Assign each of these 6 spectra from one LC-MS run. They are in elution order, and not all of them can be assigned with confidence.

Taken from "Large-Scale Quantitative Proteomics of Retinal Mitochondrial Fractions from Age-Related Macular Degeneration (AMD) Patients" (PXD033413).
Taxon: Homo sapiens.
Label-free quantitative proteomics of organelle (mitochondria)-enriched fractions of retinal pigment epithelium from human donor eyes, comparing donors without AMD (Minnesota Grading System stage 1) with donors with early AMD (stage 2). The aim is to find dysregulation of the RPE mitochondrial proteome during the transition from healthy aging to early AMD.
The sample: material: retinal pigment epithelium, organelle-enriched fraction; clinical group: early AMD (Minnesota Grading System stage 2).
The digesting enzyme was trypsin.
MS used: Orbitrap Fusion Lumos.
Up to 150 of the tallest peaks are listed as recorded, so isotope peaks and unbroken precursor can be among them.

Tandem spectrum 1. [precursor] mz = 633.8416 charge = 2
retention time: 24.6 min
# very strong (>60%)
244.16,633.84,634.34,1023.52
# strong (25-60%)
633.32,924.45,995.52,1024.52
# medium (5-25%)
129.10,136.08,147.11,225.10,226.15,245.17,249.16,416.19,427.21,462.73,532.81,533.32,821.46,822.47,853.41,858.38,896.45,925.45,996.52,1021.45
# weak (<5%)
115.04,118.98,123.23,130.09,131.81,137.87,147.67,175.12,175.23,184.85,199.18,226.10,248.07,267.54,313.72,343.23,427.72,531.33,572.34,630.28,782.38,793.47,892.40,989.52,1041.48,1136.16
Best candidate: SN(deam)GRPPTAAAVPK, 0.95
Explained intensity: 80%
Protein's organism: Homo sapiens
Annotated peaks: 129.10 y1-H2O, 130.09 y1-NH3, 147.11 y1, 226.15 y2-H2O, 244.16 y2, 245.17 y2 iso1, 343.23 y3, 416.19 b4, 427.21 b9^2+, 427.72 b9^2+ iso1, 462.73 b10^2+, 532.81 y11^2+, 533.32 y11^2+ iso1, 633.84 precursor^2+, 634.34 precursor^2+ iso1, 782.38 b8, 853.41 b9, 896.45 a10, 924.45 b10, 925.45 b10 iso1, 995.52 a11, 996.52 a11 iso1, 1023.52 b11, 1024.52 b11 iso1

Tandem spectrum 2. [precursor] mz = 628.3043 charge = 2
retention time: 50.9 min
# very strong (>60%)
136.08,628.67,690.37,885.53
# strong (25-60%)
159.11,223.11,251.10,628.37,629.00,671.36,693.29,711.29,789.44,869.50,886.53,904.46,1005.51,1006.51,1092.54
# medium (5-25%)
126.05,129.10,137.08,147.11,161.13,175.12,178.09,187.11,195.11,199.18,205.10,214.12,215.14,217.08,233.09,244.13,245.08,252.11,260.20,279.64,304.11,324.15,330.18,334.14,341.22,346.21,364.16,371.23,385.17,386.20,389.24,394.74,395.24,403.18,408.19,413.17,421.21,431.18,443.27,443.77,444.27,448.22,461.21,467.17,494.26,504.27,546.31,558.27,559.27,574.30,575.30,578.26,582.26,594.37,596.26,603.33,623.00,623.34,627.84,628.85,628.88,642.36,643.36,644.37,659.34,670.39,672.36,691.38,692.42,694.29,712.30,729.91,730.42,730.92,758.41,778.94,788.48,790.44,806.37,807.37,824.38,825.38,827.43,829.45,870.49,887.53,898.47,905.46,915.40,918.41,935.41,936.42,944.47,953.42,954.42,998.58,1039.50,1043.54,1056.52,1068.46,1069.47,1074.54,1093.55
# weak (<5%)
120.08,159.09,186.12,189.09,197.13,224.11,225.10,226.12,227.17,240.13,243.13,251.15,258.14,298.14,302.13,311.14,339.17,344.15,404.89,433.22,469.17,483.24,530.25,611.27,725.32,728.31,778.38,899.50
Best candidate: YSTDVSVDE(me)VK, 0.50; or none of these, 0.50
Annotated peaks: 129.10 y1-H2O, 136.08 imm(Y), 137.08 imm(Y) iso1, 147.11 y1, 223.11 a2, 224.11 a2 iso1, 233.09 b2-H2O, 251.10 b2, 252.11 b2 iso1, 302.13 int(DVS), 304.11 int(STD), 324.15 a3, 334.14 b3-H2O, 371.23 y3-H2O, 389.24 y3, 403.18 int(STDV), 467.17 b4, 494.26 y9-H2O^2+, 504.27 y4, 603.33 y5, 690.37 y6, 789.44 y7, 790.44 y7 iso1, 904.46 y8, 905.46 y8 iso1, 1005.51 y9, 1006.51 y9 iso1, 1074.54 y10-H2O, 1092.54 y10, 1093.55 y10 iso1

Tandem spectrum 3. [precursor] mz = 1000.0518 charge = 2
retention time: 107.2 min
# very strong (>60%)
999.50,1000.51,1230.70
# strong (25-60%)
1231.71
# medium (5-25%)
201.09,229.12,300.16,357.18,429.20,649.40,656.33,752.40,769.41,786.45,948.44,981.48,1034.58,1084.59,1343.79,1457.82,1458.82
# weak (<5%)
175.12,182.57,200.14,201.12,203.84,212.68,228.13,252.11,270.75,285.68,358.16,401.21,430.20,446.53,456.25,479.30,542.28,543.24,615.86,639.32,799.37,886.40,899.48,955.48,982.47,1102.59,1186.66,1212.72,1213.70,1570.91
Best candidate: AEVEINIPVTFHGLFK(cam)K, 0.70; or none of these, 0.30
Annotated peaks: 200.14 int(IN-CO), 201.09 b2, 201.12 int(VT), 228.13 int(IN), 229.12 int(EV), 300.16 b3, 357.18 int(EIN), 358.16 int(EVE), 401.21 a4, 429.20 b4, 430.20 b4 iso1, 456.25 int(VEIN), 479.30 y3, 542.28 b5, 615.86 y10^2+, 649.40 y5, 656.33 b6, 752.40 b14-NH3^2+, 769.41 b7, 786.45 y6, 1034.58 y8, 1230.70 y10, 1231.71 y10 iso1, 1343.79 y11, 1457.82 y12, 1458.82 y12 iso1, 1570.91 y13

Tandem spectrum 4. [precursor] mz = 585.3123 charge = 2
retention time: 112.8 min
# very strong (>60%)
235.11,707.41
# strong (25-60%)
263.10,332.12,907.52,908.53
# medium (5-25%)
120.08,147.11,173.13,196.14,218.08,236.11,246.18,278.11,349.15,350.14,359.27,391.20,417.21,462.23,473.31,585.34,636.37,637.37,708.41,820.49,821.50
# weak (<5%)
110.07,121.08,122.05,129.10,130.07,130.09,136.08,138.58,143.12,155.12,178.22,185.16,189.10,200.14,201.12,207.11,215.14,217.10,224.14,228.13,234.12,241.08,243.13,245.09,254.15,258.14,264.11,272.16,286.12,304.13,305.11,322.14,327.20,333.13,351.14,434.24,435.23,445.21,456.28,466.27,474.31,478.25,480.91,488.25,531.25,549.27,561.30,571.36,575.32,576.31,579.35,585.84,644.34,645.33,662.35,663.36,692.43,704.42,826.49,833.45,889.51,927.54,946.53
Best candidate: FDSQVIIYGK, 0.45; or none of these, 0.55
Annotated peaks: 120.08 imm(F), 121.08 imm(F) iso1, 129.10 y1-H2O, 130.09 y1-NH3, 136.08 imm(Y), 147.11 y1, 200.14 int(QV-CO), 228.13 int(QV), 235.11 a2, 236.11 a2 iso1, 245.09 b2-H2O, 263.10 b2, 264.11 b2 iso1, 322.14 a3, 332.12 b3-H2O, 333.13 b3-H2O iso1, 350.14 b3, 351.14 b3 iso1, 576.31 precursor-H2O^2+, 692.43 y6, 820.49 y7, 821.50 y7 iso1, 889.51 y8-H2O, 907.52 y8, 908.53 y8 iso1

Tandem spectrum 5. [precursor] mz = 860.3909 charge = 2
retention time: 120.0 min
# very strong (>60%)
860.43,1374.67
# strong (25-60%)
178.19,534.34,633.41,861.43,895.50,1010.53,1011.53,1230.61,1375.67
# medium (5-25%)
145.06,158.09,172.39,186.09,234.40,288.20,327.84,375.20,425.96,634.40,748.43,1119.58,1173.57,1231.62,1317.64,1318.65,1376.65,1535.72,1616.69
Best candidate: NAC(cam)GSGYDFDVFVVR(me), 0.85; or none of these, 0.15
Explained intensity: 51%
Protein's organism: Homo sapiens
Annotated peaks: 145.06 int(GS), 158.09 a2, 186.09 b2, 288.20 y2, 534.34 y4, 633.41 y5, 748.43 y6, 895.50 y7, 1010.53 y8, 1011.53 y8 iso1, 1230.61 y10, 1231.62 y10 iso1, 1317.64 y11, 1374.67 y12, 1375.67 y12 iso1

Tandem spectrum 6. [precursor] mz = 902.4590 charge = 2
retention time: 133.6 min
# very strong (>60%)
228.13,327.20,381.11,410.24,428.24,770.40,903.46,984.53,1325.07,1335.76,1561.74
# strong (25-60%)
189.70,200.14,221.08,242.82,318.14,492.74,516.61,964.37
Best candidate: NLVTLPNTTATAILC(cam)SD, 0.90
Explained intensity: 42%
Protein's organism: Homo sapiens
Annotated peaks: 200.14 a2, 221.08 y2, 228.13 b2, 327.20 b3, 381.11 y3, 410.24 b4-H2O, 428.24 b4